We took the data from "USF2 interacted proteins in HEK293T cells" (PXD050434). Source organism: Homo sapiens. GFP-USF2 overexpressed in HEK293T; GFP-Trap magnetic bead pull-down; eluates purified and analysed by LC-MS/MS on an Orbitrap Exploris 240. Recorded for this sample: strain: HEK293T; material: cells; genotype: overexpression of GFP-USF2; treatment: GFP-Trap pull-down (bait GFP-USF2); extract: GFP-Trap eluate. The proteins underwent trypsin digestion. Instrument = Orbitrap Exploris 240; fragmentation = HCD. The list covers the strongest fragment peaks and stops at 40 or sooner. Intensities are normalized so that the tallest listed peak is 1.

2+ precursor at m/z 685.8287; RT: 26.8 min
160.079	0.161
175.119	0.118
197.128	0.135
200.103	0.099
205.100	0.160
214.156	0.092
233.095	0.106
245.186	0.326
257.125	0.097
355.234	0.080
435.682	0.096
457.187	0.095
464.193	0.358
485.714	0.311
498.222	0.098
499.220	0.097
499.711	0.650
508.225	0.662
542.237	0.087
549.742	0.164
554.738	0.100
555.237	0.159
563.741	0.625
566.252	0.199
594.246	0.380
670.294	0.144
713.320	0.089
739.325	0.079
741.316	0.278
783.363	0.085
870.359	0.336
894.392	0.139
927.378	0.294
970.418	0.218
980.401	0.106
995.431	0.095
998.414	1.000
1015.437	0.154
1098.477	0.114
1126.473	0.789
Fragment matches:
| m/z | ion |
|---|---|
| 245.186 | y2 +IL |
| 233.095 | b2 +MT |
| 457.187 | b4 +SH |
| 594.246 | b5 +H |
| 741.316 | b6 +F |
| 870.359 | b7 +E |
| 435.682 | b7²⁺ |
| 927.378 | b8 +G |
| 464.193 | b8²⁺ |
| 998.414 | b9 +A |
| 499.711 | b9²⁺ |
| 1126.473 | b10 +Q |
| 563.741 | b10²⁺ |
| 355.234 | y3-H2O |
| 980.401 | b9-H2O |
| 554.738 | b10-H2O²⁺ |
| 205.100 | a2 |
| 566.252 | a5 |
| 713.320 | a6 |
| 970.418 | a9 |
| 1098.477 | a10 |
| 200.103 | internal-AQ |
| 257.125 | internal-GAQ |
Best match: MTSHHFEGAQIL
Est. probability: 99%
PTMs: none; Formula: C60H91N17O18S; Monoisotopic mass: 1369.6449 Da; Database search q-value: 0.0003; Protein: Unconventional myosin-VI (MYO6, Q9UM54); Location: 675-686; Species: Homo sapiens; Measured neutral mass: 1369.643 Da; Order not fixed by the main ion series: M1-T2, S3-H4